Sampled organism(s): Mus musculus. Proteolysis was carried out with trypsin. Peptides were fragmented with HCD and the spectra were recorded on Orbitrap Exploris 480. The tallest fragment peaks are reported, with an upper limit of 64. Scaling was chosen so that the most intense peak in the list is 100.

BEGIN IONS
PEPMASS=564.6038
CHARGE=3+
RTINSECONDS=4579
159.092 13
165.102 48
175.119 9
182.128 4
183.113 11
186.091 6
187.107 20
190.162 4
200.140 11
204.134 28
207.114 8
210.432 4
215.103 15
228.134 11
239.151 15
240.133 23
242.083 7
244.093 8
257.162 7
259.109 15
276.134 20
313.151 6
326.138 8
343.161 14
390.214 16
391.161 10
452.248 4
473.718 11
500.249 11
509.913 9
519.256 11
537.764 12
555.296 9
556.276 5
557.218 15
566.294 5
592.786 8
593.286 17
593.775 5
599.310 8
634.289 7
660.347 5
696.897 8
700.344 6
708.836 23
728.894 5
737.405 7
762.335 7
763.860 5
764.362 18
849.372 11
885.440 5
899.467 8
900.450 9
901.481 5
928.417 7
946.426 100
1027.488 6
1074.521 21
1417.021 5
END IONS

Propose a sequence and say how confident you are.
FQDVQKPSQDEWGK (near certain, 99%)

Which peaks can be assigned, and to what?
[(159.092, "immonium W"), (187.107, "y2-NH3"), (200.140, "internal-VQ-CO"), (204.134, "y2"), (215.103, "internal-DV"), (228.134, "internal-VQ"), (244.093, "internal-QD"), (257.162, "internal-QK"), (259.109, "b2-NH3"), (276.134, "b2"), (313.151, "internal-PSQ"), (343.161, "internal-QDV"), (390.214, "y3"), (391.161, "b3"), (473.718, "y8^2"), (519.256, "y4"), (537.764, "y9^2"), (557.218, "internal-PSQDE"), (592.786, "y10-H2O^2"), (708.836, "y12^2"), (762.335, "y6"), (763.860, "y13-H2O^2"), (849.372, "y7"), (928.417, "y8-H2O"), (946.426, "y8"), (1074.521, "y9")]

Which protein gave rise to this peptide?
Ferritin light chain 1 (Ftl1, P29391), residues 79 to 92 (other genes whose proteins hold it: 6).